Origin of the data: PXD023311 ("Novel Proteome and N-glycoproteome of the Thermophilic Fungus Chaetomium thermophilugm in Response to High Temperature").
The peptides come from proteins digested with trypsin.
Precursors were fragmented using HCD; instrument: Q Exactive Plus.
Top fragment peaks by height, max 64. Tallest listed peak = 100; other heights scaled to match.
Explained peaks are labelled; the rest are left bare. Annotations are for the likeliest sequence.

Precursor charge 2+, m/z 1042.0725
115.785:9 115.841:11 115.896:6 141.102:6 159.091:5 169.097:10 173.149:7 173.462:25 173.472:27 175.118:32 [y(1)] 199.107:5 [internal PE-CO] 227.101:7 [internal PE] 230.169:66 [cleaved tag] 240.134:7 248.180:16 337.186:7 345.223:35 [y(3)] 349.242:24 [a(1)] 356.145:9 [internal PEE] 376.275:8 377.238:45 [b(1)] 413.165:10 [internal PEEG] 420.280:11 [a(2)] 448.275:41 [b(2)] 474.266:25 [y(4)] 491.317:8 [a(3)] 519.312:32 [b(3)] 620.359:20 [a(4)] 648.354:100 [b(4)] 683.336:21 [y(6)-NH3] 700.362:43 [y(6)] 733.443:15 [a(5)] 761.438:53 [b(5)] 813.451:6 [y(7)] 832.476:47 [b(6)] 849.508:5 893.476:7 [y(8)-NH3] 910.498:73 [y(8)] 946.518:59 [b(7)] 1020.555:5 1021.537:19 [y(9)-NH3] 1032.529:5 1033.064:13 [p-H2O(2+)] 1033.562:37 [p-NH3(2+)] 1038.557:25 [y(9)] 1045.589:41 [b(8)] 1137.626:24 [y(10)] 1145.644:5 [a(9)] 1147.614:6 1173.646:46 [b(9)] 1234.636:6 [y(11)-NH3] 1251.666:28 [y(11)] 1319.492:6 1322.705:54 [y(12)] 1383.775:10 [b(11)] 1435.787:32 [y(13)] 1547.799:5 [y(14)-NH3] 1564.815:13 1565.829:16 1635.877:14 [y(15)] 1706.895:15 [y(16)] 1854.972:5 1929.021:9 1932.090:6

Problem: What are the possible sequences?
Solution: [TMT6plex]-FAAEIANVQPLPEEGIR [0.99]